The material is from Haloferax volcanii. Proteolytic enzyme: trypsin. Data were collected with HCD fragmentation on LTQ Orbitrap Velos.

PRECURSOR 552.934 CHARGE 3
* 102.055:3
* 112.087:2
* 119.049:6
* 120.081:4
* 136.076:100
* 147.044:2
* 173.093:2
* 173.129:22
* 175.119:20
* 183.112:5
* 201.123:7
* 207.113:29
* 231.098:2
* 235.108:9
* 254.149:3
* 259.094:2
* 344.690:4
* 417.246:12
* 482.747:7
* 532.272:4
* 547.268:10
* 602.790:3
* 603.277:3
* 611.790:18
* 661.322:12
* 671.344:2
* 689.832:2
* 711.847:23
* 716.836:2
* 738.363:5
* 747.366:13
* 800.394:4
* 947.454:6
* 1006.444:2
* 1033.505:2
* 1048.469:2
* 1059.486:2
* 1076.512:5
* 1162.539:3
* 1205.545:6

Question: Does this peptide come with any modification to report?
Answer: Modifications to report: none.

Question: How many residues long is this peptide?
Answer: Number of residues: 13.

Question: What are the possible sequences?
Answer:
1. YATVEEFERDLER: secure

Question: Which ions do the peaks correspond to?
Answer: 136.076 imm. Y, 207.113 a2, 711.847 y11++, 173.129 internal TV-CO, 175.119 y1, 611.790 y9++, 747.366 y12++, 417.246 y3, 661.322 y10++, 547.268 y8++, 235.108 b2, 201.123 internal TV, 482.747 y7++, 1205.545 y9-NH3, 947.454 y7-NH3, 738.363 y12-H2O++, 183.112 internal TV-H2O, 532.272 y4, 800.394 y6-NH3, 120.081 imm. F, 344.690 y5++, 102.055 imm. E, 603.277 y9-NH3++, 671.344 y5-NH3, 231.098 internal EE-CO, 112.087 imm. R-NH3, 173.093 internal AT, 259.094 internal EE

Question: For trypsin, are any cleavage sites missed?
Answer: 1 left uncut: after R9.

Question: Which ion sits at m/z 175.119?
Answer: m/z 175.119 is due to y1, that is, the last residue (R), charge 1+.

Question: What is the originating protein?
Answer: Translation initiation factor eIF-2B (FQA18_04565, A0A6C0UW22), residues 36 to 48; number of other genes with the same peptide: 1.

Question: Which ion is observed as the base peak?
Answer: The ion observed at m/z 136.076 is imm. Y. It represents the immonium ion of tyrosine.